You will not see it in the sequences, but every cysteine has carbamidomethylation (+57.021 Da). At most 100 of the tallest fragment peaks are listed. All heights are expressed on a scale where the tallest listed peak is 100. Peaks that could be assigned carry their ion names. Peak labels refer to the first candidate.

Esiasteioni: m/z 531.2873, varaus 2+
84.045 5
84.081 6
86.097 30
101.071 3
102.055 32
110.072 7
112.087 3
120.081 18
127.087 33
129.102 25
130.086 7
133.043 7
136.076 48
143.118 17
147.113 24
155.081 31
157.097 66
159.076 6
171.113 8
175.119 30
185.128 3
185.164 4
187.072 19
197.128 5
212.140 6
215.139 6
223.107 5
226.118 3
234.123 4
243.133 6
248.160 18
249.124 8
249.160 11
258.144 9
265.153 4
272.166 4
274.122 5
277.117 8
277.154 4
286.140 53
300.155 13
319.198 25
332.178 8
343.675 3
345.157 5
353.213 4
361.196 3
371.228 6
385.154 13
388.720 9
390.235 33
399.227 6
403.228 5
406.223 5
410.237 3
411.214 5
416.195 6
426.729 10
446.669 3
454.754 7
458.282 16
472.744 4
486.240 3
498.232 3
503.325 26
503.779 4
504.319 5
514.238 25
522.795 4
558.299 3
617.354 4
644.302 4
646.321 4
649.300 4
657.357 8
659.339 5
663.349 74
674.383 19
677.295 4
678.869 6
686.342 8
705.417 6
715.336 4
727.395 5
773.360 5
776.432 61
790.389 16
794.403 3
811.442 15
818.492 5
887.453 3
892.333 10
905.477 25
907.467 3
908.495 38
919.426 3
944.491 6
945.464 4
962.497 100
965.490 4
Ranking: unassigned
Observed mass: 1060.560 Da

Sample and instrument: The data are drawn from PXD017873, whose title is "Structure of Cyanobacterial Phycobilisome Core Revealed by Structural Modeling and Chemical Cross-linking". This sample is of Synechocystis sp. PCC 6803 substr. GT-S origin. Experimental condition: treatment: BS3 chemical cross-linking. The digesting enzyme was trypsin. Spectra were acquired on Q Exactive HF.